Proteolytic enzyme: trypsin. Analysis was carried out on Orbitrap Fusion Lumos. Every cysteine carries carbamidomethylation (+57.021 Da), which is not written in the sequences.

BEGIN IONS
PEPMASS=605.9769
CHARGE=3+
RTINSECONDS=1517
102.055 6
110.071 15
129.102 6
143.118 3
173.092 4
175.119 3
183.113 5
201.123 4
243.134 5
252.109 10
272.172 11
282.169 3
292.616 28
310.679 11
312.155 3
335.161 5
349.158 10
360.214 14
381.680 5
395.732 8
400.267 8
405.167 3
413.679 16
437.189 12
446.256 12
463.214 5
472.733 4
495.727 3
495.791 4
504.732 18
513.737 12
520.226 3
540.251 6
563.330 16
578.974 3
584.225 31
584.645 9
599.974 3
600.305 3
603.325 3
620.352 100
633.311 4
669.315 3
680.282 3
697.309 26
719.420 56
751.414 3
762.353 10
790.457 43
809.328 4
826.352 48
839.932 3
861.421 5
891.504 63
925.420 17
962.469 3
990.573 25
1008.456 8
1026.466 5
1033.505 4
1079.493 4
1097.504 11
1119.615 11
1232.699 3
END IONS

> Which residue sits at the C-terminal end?
Arginine, i.e. R.

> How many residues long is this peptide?
Residue count: 16.

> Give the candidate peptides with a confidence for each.
- HNGQM(+15.99)LEVTAVGYKPR, 0.99

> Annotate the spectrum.
175.119 is y1, 272.172 is y2, 400.267 is y3, 563.330 is y4, 282.169 is y4++, 620.352 is y5, 310.679 is y5++, 719.420 is y6, 360.214 is y6++, 790.457 is y7, 395.732 is y7++, 891.504 is y8, 446.256 is y8++, 990.573 is y9, 495.791 is y9++, 1119.615 is y10, 1232.699 is y11, 839.932 is y15++, 252.109 is b2, 437.189 is b4, 584.225 is b5, 292.616 is b5++, 697.309 is b6, 349.158 is b6++, 826.352 is b7, 413.679 is b7++, 925.420 is b8, 463.214 is b8++, 1026.466 is b9, 513.737 is b9++, 1097.504 is b10, 603.325 is y5-NH3, 520.226 is b5-CH4SO, 633.311 is b6-CH4SO, 680.282 is b6-NH3, 762.353 is b7-CH4SO, 809.328 is b7-NH3, 405.167 is b7-NH3++, 861.421 is b8-CH4SO, 962.469 is b9-CH4SO, 1008.456 is b9-H2O, 504.732 is b9-H2O++, 1033.505 is b10-CH4SO, 1079.493 is b10-H2O, 540.251 is b10-H2O++, 669.315 is a6, 584.645 is precursor-CH4SO+++, 599.974 is precursor-H2O+++, 600.305 is precursor-NH3+++, 173.092 is TA internal, 183.113 is VT-H2O internal, 201.123 is VT internal, 243.134 is LE internal, 102.055 is imm(E), 110.071 is imm(H)